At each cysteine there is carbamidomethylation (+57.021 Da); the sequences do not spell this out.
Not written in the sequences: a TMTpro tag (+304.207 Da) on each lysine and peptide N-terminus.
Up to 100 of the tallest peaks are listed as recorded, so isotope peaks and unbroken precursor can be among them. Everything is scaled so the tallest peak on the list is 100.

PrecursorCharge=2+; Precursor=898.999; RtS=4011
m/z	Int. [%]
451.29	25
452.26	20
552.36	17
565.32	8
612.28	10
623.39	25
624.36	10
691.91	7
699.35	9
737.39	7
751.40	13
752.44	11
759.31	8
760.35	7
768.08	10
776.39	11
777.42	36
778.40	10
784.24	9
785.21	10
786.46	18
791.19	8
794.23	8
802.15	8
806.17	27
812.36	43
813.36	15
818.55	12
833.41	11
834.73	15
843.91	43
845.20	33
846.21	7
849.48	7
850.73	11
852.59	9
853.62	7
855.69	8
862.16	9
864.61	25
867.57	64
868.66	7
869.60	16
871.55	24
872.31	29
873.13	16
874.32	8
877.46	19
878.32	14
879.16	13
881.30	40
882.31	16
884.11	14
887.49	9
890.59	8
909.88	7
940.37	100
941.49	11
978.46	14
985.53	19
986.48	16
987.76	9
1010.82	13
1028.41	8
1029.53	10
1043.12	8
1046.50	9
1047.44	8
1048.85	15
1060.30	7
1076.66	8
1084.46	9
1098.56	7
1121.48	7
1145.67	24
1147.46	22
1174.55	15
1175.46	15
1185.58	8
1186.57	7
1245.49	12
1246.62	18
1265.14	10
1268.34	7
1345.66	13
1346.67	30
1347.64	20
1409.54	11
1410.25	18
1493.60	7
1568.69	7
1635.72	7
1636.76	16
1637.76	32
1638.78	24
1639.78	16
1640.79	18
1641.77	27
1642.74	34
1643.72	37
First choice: FCSLSFQATK
Probability correct: 99%
Monoisotopic mass: 1795.9788 Da
Explained intensity: 21%
Bonds covered: 8 of 9
Precursor neutral mass: 1795.983 Da
Assigned peaks:
451.29 → y1
452.26 → b1
552.36 → y2
612.28 → b2
623.39 → y3
624.36 → y3 isotope
699.35 → b3
751.40 → y4
812.36 → b4
813.36 → b4 isotope
985.53 → y6
1028.41 → b6-H2O
1046.50 → b6
1047.44 → b6 isotope
1098.56 → y7
1174.55 → b7
1185.58 → y8
1186.57 → y8 isotope
1245.49 → b8
1345.66 → y9
1346.67 → b9
1347.64 → b9 isotope

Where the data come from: Derived from Homo sapiens. Conditions of this sample: material: retina (macular punch inferior to fovea); mixed in multiplex: post-mortem interval 12 h and 18 h, 7 donors; fraction: high pH fraction 35% acetonitrile. Protease used: trypsin. Instrument = Orbitrap Eclipse; fragmentation = CID. MS2 resolution: low (0.5 m/z tolerance).